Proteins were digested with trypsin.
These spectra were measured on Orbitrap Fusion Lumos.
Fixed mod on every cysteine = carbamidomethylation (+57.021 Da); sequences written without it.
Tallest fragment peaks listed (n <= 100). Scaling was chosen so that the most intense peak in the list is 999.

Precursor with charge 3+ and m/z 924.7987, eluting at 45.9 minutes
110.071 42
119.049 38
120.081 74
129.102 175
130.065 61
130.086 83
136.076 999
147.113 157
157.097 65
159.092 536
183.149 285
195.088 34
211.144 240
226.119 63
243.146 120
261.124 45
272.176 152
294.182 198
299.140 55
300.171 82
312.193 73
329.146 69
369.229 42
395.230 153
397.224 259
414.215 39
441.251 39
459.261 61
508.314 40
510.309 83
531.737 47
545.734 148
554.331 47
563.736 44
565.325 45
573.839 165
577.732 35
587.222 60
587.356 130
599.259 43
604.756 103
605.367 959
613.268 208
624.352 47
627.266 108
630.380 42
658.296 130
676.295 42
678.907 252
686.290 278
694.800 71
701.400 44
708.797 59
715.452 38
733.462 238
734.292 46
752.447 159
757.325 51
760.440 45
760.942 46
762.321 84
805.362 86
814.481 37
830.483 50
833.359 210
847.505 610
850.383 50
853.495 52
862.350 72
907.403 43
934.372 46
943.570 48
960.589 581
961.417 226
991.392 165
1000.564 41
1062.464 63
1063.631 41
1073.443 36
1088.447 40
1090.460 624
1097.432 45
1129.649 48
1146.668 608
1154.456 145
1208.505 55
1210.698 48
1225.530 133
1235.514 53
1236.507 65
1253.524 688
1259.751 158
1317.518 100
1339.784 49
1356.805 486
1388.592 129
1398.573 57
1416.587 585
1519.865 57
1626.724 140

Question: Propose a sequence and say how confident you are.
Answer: VGGDYGHFQEYYPLWINKPLTFK
P(correct): 99%
Not ruled out: n/a

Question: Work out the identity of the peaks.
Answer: 110.07 (Imm-H); 120.08 (Imm-F); 129.10 (a2); 130.09 (y1-NH3); 136.08 (Imm-Y); 147.11 (y1); 157.10 (b2); 159.09 (Imm-W); 183.15 (int. PL-CO); 195.09 (int. GH); 211.14 (int. PL); 243.15 (int. NK); 261.12 (int. YP); 272.18 (int. LW-CO); 294.18 (y2); 300.17 (int. LW); 312.19 (int. PLT); 329.15 (b4); 395.23 (y3); 397.22 (int. PLW); 414.22 (int. WIN); 459.26 (int. PLTF); 508.31 (y4); 510.31 (int. PLWI); 545.73 (b10++); 565.33 (y9-NH3++); 573.84 (y9++); 587.36 (y5-H2O); 605.37 (y5); 624.35 (int. PLWIN); 627.27 (b11++); 630.38 (y10++); 658.30 (a7); 678.91 (y11++); 686.29 (b7); 708.80 (b12++); 715.45 (y6-H2O); 733.46 (y6); 752.45 (int. PLWINK); 757.33 (b13++); 760.44 (y12++); 760.94 (y12++ iso1); 805.36 (a8); 830.48 (y7-NH3); 833.36 (b8); 847.51 (y7); 943.57 (y8-NH3); 960.59 (y8); 961.42 (b9); 1062.46 (a10); 1073.44 (b10-NH3); 1090.46 (b10); 1129.65 (y9-NH3); 1146.67 (y9); 1225.53 (a11); 1235.51 (b11-H2O); 1236.51 (b11-NH3); 1253.52 (b11); 1259.75 (y10); 1339.78 (y11-NH3); 1356.81 (y11); 1388.59 (a12); 1398.57 (b12-H2O); 1416.59 (b12); 1519.87 (y12); 1626.72 (b14)

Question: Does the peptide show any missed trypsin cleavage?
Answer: Zero missed sites.

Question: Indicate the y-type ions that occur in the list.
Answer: y1, y2, y3, y4, y5, y6, y7, y8, y9, y10, y11 and y12.

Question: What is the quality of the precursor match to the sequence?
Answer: The deviation from the calculated m/z of 924.7989 is -0.2 ppm.

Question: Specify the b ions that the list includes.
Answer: b2, b4, b7, b8, b9, b10, b11, b12, b13 and b14.